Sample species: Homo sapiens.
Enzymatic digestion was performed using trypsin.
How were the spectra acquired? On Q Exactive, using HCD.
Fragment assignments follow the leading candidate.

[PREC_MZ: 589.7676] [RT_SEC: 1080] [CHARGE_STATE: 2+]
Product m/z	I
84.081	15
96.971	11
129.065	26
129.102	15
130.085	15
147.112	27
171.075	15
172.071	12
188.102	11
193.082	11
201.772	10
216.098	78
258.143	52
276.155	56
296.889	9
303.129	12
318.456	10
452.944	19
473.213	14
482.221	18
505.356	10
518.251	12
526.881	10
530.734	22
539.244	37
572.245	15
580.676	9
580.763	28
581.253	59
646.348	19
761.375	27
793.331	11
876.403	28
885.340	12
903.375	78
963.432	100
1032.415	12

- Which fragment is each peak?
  {"84.081": "immonium K-NH3", "129.102": "y1-H2O", "130.085": "y1-NH3", "147.112": "y1", "188.102": "a2", "216.098": "b2", "258.143": "y2-H2O", "276.155": "y2", "303.129": "b3", "473.213": "y8-H2O++", "482.221": "y8++", "530.734": "y9-NH3++", "539.244": "y9++", "580.763": "prec-H2O++", "581.253": "prec-NH3++", "646.348": "y5", "761.375": "y6", "876.403": "y7", "903.375": "b8", "963.432": "y8", "1032.415": "b9"}

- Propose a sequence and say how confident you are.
    TNSDDVRDEK - firm, 99%

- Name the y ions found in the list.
  y1, y2, y5, y6, y7, y8 and y9.

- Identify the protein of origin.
  Glucose-6-phosphate 1-dehydrogenase (G6PD, P11413), residues 279 to 288.